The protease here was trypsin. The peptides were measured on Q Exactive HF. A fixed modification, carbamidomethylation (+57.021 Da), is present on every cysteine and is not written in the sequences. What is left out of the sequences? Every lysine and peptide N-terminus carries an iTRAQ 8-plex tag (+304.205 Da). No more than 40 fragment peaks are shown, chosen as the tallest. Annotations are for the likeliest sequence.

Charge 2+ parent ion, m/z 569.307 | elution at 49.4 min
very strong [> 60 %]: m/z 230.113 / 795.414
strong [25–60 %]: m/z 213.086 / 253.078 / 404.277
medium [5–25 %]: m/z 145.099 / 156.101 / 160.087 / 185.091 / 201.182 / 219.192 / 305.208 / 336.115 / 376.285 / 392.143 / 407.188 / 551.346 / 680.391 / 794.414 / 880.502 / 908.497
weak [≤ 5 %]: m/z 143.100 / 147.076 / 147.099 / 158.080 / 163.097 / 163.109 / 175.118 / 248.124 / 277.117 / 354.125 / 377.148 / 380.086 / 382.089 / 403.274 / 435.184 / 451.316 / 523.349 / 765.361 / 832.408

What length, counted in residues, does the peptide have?
Residues: 7.

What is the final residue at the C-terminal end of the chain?
Asparagine (N)

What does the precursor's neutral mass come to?
Result 1136.599 Da; calc: (m/z − 1.00728) × 2.

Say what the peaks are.
y2-17	213.086
y2	230.113
internal FE	277.117
whole tag	305.208
a1	376.285
internal FED	392.143
b1	404.277
a2	523.349
b2	551.346
b3	680.391
b4	795.414
a5	880.502
b5	908.497

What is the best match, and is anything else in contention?
  VFEDLPN (confidence 90%)

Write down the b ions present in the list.
b1, b2, b3, b4 and b5.